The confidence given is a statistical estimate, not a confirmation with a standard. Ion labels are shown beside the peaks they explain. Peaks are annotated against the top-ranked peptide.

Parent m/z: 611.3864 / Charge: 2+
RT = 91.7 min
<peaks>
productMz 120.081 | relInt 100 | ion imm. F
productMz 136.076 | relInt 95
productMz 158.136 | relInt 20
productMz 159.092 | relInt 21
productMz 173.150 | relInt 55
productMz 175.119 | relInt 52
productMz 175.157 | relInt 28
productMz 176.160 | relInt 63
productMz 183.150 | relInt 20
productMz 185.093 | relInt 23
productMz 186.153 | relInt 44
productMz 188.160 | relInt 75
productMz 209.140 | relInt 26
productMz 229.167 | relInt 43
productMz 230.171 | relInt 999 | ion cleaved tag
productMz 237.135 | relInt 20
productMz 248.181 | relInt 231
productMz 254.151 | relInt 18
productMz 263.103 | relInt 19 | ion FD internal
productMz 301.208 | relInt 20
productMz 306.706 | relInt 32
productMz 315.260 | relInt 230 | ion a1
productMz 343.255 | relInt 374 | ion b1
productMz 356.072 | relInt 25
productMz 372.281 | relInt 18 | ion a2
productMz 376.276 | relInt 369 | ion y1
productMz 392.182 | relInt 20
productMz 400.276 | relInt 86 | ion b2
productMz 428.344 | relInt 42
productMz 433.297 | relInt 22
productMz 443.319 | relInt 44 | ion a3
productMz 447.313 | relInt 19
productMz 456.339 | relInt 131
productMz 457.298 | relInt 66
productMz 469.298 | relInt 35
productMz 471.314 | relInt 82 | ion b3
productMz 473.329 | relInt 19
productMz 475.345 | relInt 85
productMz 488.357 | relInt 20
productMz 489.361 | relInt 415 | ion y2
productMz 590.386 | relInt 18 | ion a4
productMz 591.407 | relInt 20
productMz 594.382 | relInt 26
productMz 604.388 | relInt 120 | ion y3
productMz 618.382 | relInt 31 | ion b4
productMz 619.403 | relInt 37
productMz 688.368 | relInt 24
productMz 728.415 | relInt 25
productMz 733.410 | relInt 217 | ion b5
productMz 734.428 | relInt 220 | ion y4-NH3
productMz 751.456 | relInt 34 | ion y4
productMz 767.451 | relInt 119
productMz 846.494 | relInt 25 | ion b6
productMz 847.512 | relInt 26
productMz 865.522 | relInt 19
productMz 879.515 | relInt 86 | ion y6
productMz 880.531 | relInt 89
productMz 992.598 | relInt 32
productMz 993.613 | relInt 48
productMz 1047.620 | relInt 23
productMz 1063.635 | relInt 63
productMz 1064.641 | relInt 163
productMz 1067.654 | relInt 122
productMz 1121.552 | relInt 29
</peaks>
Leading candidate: [TMT6plex]-LGAFDLK[TMT6plex]
Confidence: 98%
Molecular formula: C52[13C]8H98N10[15N]2O14
Intensity explained: 61%
Backbone bonds with an ion: 6 of 6
Measured neutral mass: 1220.758 Da
Order taken from the database: none

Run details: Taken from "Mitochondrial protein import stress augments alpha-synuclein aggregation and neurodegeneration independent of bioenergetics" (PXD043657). The sample material stems from Mus musculus. Recorded for this sample: material: spinal cord, Triton X-100 insoluble fraction; extract: 0.5% Triton X-100 insoluble fraction. The enzyme used for digestion was trypsin. Analysis was carried out on Orbitrap Fusion Lumos.